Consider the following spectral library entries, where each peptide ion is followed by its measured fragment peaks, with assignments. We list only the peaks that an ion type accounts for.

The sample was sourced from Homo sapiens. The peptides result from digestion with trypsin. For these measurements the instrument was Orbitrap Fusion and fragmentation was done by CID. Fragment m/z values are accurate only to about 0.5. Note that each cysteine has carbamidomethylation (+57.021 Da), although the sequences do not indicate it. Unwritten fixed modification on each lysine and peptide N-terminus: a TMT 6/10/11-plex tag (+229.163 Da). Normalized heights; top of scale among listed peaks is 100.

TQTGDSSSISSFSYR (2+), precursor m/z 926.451
331.20 / 7 = b1
459.32 / 10 = b2
732.24 / 100 = b5
733.27 / 58 = b5 iso1
746.20 / 11 = y6
819.44 / 9 = b6
859.42 / 9 = y7
917.75 / 61 = precursor-H2O^2+
976.35 / 9 = b8-NH3
1103.35 / 8 = y10-NH3
1106.37 / 10 = b9
1120.19 / 55 = y10
1193.30 / 7 = b10
1292.42 / 7 = y12
1393.54 / 9 = y13
Conf.: 0.99

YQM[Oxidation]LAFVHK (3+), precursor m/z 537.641
257.35 / 72 = y2^2+
376.34 / 69 = y1
377.35 / 23 = y1 iso1
380.58 / 22 = y4^2+
426.96 / 48 = b5^2+
513.39 / 100 = y2
514.44 / 40 = y2 iso1
531.83 / 58 = precursor-H2O^3+
618.44 / 21 = b8^2+
668.26 / 15 = b3
759.43 / 13 = y4
Conf.: 0.98